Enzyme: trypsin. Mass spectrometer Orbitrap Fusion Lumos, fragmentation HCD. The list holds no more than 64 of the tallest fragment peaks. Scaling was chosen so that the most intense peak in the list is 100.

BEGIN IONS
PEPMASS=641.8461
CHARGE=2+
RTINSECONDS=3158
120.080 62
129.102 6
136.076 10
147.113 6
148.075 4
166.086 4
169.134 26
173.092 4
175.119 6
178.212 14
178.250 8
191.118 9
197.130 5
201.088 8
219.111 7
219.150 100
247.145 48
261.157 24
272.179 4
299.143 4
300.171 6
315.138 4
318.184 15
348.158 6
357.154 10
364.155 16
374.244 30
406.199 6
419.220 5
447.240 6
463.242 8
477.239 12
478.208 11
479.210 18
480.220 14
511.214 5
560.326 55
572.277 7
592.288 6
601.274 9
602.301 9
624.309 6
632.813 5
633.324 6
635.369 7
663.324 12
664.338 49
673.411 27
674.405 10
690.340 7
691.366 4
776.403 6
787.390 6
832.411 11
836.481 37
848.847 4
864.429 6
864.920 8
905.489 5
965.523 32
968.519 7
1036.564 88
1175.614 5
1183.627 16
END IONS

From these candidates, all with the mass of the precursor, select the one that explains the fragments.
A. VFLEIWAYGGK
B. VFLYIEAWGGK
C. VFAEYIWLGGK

C
Count the b and y ions that match: 5 for A, 6 for B and 11 for C.

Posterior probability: 0.99
Assignments:
| m/z | ion |
|---|---|
| 120.08 | immonium F |
| 136.08 | immonium Y |
| 147.11 | y1 |
| 173.09 | int. AE-CO |
| 201.09 | int. AE |
| 219.15 | a2 |
| 247.15 | b2 |
| 261.16 | y3 |
| 300.17 | b3-H2O |
| 318.18 | b3 |
| 348.16 | int. FAE |
| 364.16 | int. AEY |
| 374.24 | y4 |
| 406.20 | int. EYI |
| 463.24 | int. YIW |
| 477.24 | int. AEYI |
| 560.33 | y5 |
| 592.29 | b5-H2O |
| 633.32 | prec-NH3²⁺ |
| 673.41 | y6 |
| 836.48 | y7 |
| 965.52 | y8 |
| 1036.56 | y9 |
| 1183.63 | y10 |